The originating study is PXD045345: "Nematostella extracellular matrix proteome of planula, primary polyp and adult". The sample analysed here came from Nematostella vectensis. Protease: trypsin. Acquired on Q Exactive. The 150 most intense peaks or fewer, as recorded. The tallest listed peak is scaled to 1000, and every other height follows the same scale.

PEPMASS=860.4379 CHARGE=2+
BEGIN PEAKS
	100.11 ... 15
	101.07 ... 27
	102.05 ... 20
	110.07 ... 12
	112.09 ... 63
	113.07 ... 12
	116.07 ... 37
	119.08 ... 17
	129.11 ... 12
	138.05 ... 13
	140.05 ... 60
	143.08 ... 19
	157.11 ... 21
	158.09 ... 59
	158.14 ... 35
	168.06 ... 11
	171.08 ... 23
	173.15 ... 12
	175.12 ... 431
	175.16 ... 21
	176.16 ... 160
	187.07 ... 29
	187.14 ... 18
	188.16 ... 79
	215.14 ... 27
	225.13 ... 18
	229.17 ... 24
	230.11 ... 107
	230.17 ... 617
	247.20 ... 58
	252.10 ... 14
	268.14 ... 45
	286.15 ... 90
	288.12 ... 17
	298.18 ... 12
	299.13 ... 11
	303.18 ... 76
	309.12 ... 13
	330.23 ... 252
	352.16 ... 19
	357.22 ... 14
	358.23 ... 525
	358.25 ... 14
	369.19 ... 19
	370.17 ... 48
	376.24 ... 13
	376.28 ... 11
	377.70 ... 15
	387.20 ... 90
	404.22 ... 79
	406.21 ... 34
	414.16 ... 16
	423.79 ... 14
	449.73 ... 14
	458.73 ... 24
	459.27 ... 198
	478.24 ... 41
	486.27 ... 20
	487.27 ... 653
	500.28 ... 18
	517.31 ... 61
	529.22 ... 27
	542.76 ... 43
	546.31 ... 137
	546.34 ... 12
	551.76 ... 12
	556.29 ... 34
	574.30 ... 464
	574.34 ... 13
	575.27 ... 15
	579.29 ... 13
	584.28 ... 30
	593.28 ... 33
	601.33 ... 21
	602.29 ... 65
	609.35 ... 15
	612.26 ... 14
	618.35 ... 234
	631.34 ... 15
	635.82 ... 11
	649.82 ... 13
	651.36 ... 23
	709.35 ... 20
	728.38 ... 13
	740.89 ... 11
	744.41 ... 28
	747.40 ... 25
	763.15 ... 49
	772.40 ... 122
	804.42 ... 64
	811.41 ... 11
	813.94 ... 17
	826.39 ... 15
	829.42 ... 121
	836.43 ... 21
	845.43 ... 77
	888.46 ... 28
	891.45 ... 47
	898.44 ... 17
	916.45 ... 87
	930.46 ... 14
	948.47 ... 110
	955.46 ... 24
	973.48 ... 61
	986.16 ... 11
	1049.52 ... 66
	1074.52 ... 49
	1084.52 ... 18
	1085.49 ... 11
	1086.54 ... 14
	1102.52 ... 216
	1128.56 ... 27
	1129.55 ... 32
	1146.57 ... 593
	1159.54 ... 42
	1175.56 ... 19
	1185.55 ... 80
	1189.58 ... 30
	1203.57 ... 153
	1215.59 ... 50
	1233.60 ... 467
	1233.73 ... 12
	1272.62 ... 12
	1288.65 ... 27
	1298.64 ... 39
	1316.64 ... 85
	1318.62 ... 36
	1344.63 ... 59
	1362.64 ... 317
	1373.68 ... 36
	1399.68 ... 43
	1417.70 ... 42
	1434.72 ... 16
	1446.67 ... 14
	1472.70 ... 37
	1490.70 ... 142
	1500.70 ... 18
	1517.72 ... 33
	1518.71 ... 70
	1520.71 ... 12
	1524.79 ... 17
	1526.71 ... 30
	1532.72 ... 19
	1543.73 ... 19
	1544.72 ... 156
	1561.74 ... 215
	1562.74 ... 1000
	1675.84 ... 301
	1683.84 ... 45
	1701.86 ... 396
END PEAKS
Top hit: [+229.1629]-QESPTGSGETLTQR, 0.99
Formula: C67[13C]4H119N20[15N]O28; Calculated mass: 1718.8638 Da; Error: -1.5 ppm; Matched intensity: 63%; Bond coverage: 13 of 13; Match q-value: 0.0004; Protein match: SH3 domain-containing protein (NEMVEDRAFT_v1g237996, A7RG30); Protein positions: 536-549; Organism: Nematostella vectensis; Order not fixed by the main ion series: none
Fragment matches: 101.07 Q immonium | 102.05 E immonium | 112.09 R-NH3 immonium | 129.11 R immonium | 157.11 y1-H2O | 158.09 y1-NH3 | 175.12 y1 | 187.07 int. GE | 187.14 int. TL-CO | 215.14 int. TL | 230.11 int. TQ | 230.17 whole tag | 286.15 y2-NH3 | 288.12 int. GET | 303.18 y2 | 330.23 a1 | 358.23 b1 | 387.20 y3-NH3 | 404.22 y3 | 459.27 a2 | 487.27 b2 | 500.28 y4-NH3 | 517.31 y4 | 529.22 int. PTGSGE | 546.31 a3 | 556.29 b3-H2O | 574.30 b3 | 601.33 y5-NH3 | 618.35 y5 | 744.41 a5 | 747.40 y6 | 772.40 b5 | 804.42 y7 | 811.41 b6-H2O | 829.42 b6 | 888.46 a7 | 891.45 y8 | 898.44 b7-H2O | 916.45 b7 | 930.46 y9-H2O | 948.47 y9 | 955.46 b8-H2O | 973.48 b8 | 1049.52 y10 | 1074.52 a9 | 1085.49 b9-NH3 | 1102.52 b9 | 1128.56 y11-H2O | 1129.55 y11-NH3 | 1146.57 y11 | 1185.55 b10-H2O | 1203.57 b10 | 1215.59 y12-H2O | 1233.60 y12 | 1288.65 a11 | 1298.64 b11-H2O | 1316.64 b11 | 1344.63 y13-H2O | 1362.64 y13 | 1399.68 b12-H2O | 1417.70 b12